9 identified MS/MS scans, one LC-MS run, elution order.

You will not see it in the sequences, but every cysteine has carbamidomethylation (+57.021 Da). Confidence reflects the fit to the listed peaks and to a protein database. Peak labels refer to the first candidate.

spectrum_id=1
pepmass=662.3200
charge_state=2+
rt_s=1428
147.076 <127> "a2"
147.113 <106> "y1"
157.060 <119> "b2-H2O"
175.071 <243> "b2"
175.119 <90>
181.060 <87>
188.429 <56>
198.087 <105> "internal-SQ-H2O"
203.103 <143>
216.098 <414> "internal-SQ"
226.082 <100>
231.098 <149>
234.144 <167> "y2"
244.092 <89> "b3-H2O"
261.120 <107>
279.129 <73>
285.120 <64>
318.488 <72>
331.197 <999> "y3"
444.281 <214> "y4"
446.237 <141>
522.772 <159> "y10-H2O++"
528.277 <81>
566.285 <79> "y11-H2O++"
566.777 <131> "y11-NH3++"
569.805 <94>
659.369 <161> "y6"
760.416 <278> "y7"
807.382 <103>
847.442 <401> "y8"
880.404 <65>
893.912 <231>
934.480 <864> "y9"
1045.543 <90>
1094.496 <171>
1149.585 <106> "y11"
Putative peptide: SSSQSSTSQLPSK, probability 0.99
Molecular formula: C52H90N16O24
Monoisotopic mass: 1322.6314 Da
Share of listed intensity explained: 71%
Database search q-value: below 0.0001

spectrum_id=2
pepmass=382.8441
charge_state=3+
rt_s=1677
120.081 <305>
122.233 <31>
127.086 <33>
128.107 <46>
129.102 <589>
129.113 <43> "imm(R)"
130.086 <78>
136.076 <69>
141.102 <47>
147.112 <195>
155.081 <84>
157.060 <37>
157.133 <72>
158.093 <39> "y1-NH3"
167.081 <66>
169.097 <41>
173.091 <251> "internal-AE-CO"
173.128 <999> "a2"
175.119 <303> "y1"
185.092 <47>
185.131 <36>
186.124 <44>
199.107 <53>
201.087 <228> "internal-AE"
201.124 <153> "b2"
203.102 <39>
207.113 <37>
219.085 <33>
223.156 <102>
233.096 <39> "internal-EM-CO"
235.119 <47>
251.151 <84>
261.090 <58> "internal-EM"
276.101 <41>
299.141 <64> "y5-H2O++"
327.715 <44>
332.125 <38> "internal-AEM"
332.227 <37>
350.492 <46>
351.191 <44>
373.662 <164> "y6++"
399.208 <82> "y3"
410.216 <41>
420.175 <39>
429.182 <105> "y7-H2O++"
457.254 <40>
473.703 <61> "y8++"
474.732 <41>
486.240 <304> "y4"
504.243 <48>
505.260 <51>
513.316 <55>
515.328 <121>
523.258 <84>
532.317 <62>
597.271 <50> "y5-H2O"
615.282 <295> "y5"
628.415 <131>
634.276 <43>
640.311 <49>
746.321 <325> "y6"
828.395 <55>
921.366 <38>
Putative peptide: SLAEMESSHR, probability 0.99
Molecular formula: C45H75N15O18S
Monoisotopic mass: 1145.5135 Da
Share of listed intensity explained: 52%
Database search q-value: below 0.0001
Species: Cricetulus griseus

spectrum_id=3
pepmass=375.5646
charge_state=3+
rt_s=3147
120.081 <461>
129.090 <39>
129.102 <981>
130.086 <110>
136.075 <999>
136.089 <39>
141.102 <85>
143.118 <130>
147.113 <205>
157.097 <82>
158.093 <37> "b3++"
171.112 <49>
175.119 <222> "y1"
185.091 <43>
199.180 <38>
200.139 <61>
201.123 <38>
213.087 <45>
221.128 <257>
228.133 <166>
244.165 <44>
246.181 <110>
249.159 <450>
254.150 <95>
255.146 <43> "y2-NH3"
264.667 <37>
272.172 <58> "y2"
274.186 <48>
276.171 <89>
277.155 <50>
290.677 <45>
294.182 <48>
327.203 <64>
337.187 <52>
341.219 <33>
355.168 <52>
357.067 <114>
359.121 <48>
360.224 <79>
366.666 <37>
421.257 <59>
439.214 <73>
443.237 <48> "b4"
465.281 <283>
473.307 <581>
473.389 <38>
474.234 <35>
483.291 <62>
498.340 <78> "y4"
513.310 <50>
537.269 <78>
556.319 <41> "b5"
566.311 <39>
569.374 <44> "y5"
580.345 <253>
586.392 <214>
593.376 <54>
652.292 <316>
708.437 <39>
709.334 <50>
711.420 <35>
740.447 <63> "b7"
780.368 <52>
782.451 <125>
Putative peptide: GRTQLALLPR, probability 0.85 / VGLFKPPAAKP, probability 0.10
Molecular formula: C49H89N17O13
Monoisotopic mass: 1123.6826 Da
Share of listed intensity explained: 8%
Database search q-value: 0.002

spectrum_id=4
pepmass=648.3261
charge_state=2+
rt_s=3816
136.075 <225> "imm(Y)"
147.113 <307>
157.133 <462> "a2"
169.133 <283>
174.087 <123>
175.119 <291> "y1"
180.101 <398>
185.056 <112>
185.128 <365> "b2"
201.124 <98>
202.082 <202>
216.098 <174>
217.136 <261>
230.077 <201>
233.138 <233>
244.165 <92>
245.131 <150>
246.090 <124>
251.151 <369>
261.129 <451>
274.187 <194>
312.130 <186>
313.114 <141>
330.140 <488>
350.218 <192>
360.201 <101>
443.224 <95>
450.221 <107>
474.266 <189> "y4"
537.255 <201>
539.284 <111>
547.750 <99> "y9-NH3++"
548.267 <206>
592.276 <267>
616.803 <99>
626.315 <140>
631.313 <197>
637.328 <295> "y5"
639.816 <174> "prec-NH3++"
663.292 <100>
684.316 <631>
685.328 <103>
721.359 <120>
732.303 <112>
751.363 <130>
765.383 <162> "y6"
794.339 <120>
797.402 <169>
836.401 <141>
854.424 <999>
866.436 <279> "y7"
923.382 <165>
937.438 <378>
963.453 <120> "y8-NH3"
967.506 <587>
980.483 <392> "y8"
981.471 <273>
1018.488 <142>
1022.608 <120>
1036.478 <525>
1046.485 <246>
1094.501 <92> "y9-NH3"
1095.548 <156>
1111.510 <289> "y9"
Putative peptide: ALMNTQYGLER, probability 0.90
Molecular formula: C55H90N16O18S
Monoisotopic mass: 1294.6340 Da
Share of listed intensity explained: 23%
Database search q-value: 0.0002

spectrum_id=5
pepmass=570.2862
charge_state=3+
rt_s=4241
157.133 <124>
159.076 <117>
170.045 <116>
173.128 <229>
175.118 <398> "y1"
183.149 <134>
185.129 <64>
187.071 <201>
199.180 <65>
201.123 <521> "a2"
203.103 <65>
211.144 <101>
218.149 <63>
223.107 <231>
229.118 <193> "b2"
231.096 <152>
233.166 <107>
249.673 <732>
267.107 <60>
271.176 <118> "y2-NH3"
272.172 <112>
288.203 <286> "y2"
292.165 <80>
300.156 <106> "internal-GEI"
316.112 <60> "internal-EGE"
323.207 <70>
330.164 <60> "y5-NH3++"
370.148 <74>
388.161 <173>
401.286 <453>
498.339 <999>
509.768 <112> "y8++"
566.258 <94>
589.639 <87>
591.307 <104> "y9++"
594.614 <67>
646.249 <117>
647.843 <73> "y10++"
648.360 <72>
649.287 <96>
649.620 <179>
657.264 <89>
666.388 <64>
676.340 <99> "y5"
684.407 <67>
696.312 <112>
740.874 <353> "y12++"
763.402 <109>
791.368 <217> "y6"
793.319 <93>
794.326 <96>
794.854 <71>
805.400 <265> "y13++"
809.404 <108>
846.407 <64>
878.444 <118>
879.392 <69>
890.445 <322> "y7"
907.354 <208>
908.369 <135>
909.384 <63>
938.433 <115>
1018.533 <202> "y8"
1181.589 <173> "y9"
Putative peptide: VEGEIYKVDEQMLR, probability 0.99
Molecular formula: C74H121N19O25S
Monoisotopic mass: 1707.8502 Da
Share of listed intensity explained: 35%
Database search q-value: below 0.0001
Species: Cricetulus griseus
Further peaks fit a co-eluting peptide: SYHEEFNPPKEPMKDDITGEPLIR, 5+, precursor 569.28. Ions: b3 388.161, y3 401.286, y4 498.339, b5 646.249, y6 684.407, b7 907.354

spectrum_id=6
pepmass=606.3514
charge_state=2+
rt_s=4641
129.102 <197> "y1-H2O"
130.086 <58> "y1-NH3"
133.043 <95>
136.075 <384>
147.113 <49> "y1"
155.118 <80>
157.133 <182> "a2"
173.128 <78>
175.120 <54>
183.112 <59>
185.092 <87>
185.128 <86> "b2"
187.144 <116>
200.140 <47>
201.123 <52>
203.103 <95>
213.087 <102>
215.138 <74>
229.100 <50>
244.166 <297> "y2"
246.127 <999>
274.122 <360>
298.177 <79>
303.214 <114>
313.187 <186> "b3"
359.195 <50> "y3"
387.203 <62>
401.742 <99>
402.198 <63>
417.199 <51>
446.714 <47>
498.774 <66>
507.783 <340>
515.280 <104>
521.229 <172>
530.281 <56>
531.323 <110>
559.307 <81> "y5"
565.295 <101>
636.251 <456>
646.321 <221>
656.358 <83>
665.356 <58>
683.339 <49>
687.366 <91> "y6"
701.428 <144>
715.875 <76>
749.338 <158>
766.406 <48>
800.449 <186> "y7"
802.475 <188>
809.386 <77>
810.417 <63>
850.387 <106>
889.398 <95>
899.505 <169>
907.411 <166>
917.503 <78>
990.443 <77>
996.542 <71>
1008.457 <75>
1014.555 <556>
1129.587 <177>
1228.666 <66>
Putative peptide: ALQVLQSIDPK, probability 0.99
Molecular formula: C54H94N14O17
Monoisotopic mass: 1210.6921 Da
Share of listed intensity explained: 16%
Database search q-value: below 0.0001
Further peaks fit a co-eluting peptide: KGTDIMYTGTIDCWR, 3+, precursor 606.28. Ions: y1 175.120, b4 402.198, b5 515.280, y3 521.229, y4 636.251, b6 646.321, y5 749.338, b7 809.386, y6 850.387, y7 907.411, y8 1008.457

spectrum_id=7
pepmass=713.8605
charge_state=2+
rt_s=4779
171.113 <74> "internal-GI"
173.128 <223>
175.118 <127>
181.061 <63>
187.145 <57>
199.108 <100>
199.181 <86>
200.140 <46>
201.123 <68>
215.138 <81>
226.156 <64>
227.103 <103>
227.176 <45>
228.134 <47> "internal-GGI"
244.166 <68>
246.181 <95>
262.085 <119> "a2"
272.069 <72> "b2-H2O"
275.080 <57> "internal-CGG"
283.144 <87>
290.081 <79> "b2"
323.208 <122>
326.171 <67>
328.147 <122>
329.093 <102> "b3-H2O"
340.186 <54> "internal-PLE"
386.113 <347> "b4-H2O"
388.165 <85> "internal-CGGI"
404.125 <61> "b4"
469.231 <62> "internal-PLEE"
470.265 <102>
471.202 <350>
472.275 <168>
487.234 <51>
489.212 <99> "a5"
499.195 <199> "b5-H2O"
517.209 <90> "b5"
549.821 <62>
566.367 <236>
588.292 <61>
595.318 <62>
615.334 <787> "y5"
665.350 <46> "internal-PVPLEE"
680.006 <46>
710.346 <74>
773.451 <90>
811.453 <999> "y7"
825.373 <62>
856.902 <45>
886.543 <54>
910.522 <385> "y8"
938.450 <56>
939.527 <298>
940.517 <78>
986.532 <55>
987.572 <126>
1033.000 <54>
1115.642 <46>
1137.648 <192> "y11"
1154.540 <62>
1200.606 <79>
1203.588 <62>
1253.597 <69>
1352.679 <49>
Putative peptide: ECGGIVPVPLEEK, probability 0.90
Molecular formula: C62H103N15O21S
Monoisotopic mass: 1425.7174 Da
Share of listed intensity explained: 49%
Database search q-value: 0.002
Further peaks fit a co-eluting peptide: KIPTMSTESVEIDDGLYSR, 3+, precursor 714.35. Ions: y1 175.118, y5 595.318, y6 710.346, y7 825.373, y8 938.450, b11 1203.588, y11 1253.597

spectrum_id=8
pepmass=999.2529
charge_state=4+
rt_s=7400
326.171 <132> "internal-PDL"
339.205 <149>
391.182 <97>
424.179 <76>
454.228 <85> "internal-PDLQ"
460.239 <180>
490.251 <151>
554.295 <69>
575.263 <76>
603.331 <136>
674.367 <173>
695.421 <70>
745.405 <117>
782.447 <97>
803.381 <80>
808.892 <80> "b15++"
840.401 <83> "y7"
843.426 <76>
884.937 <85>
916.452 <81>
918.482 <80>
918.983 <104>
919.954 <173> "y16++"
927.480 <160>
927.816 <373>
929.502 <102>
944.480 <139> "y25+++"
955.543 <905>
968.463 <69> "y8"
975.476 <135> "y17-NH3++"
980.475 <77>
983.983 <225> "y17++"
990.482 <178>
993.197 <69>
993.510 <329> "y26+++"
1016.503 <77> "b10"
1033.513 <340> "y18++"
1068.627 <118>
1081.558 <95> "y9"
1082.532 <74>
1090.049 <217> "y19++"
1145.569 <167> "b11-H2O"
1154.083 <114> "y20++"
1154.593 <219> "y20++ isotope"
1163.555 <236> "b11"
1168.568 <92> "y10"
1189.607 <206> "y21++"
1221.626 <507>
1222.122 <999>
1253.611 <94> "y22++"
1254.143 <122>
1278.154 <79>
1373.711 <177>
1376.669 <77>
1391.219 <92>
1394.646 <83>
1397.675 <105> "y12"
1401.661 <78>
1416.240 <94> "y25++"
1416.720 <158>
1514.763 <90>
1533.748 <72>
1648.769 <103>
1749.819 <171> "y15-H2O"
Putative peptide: LKEAEEAASSFPDLQAQLVQAEQLTQSLQEAAHQER, probability 0.90
Molecular formula: C170H273N49O62
Monoisotopic mass: 3992.9716 Da
Share of listed intensity explained: 36%
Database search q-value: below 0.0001

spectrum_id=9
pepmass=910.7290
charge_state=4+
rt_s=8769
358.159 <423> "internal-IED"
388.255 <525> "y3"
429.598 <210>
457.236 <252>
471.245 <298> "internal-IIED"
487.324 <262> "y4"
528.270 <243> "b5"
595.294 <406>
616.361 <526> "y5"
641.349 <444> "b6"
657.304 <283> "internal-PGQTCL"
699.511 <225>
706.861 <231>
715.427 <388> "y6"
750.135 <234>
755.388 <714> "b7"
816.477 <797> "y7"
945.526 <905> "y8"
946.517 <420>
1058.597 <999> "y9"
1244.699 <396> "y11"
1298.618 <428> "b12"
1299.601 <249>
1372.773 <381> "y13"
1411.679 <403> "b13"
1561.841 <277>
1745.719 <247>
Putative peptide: LVEGEINPGQTCLIIEDVVTSGASVLETVEVLQK, probability 0.90
Molecular formula: C158H267N39O56S
Monoisotopic mass: 3638.8965 Da
Share of listed intensity explained: 75%
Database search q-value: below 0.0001
Species: Cricetulus griseus

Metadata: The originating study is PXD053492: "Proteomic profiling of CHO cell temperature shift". Sample origin: Cricetulus griseus. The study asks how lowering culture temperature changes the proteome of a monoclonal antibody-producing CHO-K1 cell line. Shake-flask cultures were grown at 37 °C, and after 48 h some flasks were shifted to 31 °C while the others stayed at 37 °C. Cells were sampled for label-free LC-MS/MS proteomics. Recorded for this sample: strain: CHO-K1 (monoclonal antibody producing); material: cells; medium: SFM-II; treatment: 37 °C (no shift). Protease for the digest: trypsin. MS/MS on Orbitrap Eclipse, fragmentation by HCD.